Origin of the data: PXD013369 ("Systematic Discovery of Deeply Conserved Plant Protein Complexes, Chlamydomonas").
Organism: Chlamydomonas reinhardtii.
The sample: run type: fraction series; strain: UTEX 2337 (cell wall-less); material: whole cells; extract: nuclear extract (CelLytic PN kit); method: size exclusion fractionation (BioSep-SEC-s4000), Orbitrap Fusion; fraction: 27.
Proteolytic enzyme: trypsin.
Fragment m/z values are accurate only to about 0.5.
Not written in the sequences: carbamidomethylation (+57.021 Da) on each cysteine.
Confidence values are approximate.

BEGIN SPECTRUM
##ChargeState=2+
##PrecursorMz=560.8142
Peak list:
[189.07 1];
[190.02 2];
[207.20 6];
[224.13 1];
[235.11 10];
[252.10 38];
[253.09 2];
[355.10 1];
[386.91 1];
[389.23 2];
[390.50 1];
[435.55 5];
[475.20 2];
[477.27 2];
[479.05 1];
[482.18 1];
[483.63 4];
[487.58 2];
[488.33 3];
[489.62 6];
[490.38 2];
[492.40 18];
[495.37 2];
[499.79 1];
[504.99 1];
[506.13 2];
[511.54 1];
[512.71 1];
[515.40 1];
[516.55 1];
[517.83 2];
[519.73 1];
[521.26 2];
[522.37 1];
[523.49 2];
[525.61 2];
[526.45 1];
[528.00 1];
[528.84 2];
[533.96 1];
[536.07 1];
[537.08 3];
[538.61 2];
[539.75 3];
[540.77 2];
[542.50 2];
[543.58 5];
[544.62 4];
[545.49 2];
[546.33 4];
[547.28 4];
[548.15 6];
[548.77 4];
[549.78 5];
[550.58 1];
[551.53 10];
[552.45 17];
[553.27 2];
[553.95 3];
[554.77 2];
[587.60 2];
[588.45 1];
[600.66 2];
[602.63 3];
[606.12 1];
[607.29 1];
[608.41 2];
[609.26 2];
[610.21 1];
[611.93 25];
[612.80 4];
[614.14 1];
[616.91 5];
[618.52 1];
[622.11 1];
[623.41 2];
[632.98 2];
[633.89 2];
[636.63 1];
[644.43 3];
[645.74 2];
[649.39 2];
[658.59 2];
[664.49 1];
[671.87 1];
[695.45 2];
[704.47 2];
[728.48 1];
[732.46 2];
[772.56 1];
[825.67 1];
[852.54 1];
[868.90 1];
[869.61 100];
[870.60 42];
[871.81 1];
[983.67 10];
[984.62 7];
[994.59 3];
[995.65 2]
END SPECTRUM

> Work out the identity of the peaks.
235.11 b_2-NH3+ | 252.10 b_2+ | 488.33 y_4+ | 492.40 y_9++ | 551.53 parent-H2O++ | 644.43 y_6+ | 869.61 y_8+ | 870.60 y_8+ isotope | 983.67 y_9+ | 984.62 y_9+ isotope

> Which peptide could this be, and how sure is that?
HNPQGVVTIR [99%]

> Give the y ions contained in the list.
y4, y6, y8 and y9.